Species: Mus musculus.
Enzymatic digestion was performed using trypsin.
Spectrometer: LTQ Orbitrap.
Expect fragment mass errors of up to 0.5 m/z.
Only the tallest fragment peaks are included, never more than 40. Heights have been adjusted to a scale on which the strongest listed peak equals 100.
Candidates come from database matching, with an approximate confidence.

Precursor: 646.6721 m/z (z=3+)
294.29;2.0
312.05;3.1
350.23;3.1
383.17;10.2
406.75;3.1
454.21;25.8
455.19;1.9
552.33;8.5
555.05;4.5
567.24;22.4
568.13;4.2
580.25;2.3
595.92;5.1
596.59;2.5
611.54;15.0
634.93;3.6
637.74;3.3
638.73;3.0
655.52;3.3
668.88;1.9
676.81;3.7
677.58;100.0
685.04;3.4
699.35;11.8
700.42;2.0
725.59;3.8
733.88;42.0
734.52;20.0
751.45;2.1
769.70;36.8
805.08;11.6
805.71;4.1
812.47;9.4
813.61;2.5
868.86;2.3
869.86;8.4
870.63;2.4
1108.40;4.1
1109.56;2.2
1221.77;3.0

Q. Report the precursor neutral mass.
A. 1936.994 Da; that is (m/z − 1.00728) times 3.

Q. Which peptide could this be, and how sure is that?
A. EAEAAIYHLQLFEELR(+6.02)
Conf.: 0.99

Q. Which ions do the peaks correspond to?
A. 294.29 -> y2 | 312.05 -> b3-H2O | 350.23 -> y5++ | 383.17 -> b4-H2O | 406.75 -> y6++ | 454.21 -> b5-H2O | 455.19 -> b5-H2O iso1 | 552.33 -> y4 | 567.24 -> b6-H2O | 568.13 -> b6-H2O iso1 | 580.25 -> y14+++ | 595.92 -> y9++ | 611.54 -> b11-H2O++ | 677.58 -> y10++ | 685.04 -> b12-H2O++ | 699.35 -> y5 | 700.42 -> y5 iso1 | 733.88 -> y11++ | 769.70 -> y12++ | 805.08 -> y13++ | 812.47 -> y6 | 813.61 -> y6 iso1 | 869.86 -> y14++

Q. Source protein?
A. Pyruvate kinase PKM (Pkm, P52480), residues 384 to 399.

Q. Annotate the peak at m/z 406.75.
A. Peak at m/z 406.75, assigned y6++: the last 6 residues (LFEELR), charge 2+.

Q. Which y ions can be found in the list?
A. y2, y4, y5, y6, y9, y10, y11, y12, y13 and y14.

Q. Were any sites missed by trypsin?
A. It has none.